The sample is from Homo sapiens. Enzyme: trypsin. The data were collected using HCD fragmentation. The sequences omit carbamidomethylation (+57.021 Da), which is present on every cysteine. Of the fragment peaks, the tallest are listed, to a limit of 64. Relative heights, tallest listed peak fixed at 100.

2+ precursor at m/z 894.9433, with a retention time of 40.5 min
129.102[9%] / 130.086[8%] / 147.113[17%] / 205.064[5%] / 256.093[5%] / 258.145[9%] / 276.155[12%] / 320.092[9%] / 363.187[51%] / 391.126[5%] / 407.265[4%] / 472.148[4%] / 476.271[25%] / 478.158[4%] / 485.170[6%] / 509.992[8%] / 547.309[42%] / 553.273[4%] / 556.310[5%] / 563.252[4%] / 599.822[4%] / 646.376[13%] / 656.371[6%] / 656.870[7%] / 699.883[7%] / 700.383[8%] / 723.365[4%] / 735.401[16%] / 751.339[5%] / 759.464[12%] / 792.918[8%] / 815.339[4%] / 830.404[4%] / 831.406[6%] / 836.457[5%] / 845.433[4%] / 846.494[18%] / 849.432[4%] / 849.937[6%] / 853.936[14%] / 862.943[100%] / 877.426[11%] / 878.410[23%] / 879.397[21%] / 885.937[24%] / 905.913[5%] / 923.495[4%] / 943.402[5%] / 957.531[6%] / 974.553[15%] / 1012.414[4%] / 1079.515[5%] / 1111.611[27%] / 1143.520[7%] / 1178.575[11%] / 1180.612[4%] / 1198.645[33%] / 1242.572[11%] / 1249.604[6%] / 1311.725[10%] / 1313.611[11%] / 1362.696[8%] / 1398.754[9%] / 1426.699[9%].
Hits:
  GM[Oxidation]DASLSHQSLVALSEK	firm
Formula: C74H125N21O28S | Precursor mass error: -0.2 ppm | Matched intensity: 84% | Protein's organism: Homo sapiens
Explained peaks: 862.943 parent-CH4SO 2+; 363.187 y3; 547.309 y5; 1198.645 y11; 1111.611 y10; 476.271 y4; 885.937 parent-H2O 2+; 879.397 b9-CH4SO; 846.494 y8; 147.113 y1; 735.401 y14 2+; 974.553 y9; 646.376 y6; 759.464 y7; 276.155 y2; 1178.575 b12-CH4SO; 1242.572 b12; 1313.611 b13; 1311.725 y12; 1398.754 y13; 258.145 y2-H2O; 129.102 y1-H2O; 1426.699 b14; 320.092 b3; 700.383 y13 2+ M+1; 1362.696 b14-CH4SO; 792.918 y15 2+; 130.086 y1-NH3; 1143.520 b11; 699.883 y13 2+; 656.870 y12 2+ M+1; 656.371 y12 2+; 957.531 y9-NH3; 943.402 b9; 205.064 b2; 556.310 y10 2+; 391.126 b4; 751.339 b8-CH4SO; 256.093 b3-CH4SO; 1079.515 b11-CH4SO; 1012.414 b10-H2O; 815.339 b8; 563.252 b11-H2O 2+; 599.822 y11 2+; 478.158 b5